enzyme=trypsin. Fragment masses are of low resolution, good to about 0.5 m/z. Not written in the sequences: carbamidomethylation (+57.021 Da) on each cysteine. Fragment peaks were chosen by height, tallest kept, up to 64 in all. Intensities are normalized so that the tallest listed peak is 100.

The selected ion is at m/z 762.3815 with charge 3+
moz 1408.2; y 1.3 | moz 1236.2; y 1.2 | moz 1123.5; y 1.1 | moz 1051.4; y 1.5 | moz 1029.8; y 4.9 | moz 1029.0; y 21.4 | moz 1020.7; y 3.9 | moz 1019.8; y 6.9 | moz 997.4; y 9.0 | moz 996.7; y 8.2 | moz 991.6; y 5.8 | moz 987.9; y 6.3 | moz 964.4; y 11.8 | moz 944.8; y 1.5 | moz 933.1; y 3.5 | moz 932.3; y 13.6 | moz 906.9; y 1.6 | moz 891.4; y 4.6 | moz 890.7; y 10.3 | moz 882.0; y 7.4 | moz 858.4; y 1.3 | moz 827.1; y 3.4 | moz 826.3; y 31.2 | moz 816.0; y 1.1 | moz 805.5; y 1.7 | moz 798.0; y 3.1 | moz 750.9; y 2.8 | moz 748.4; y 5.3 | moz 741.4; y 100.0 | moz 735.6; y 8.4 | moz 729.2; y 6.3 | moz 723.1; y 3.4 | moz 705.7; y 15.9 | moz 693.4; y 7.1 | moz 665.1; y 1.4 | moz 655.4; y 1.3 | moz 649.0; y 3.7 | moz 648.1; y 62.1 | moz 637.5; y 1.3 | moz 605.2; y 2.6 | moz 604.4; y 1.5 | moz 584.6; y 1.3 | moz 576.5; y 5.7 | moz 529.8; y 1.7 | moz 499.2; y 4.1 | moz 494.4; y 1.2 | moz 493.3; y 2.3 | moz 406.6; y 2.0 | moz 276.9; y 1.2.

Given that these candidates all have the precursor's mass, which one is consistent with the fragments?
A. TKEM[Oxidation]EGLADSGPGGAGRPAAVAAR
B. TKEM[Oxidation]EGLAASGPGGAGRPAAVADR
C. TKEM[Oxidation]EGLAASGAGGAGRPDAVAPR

TKEM[Oxidation]EGLADSGPGGAGRPAAVAAR (A).

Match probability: 0.99
Annotation:
406.6: y8 2+
648.1: y15 2+
705.7: y16 2+
741.4: y17 2+
826.3: y19 2+
890.7: y20 2+
964.4: y21 2+
991.6: b9
996.7: y11
1029.0: y22 2+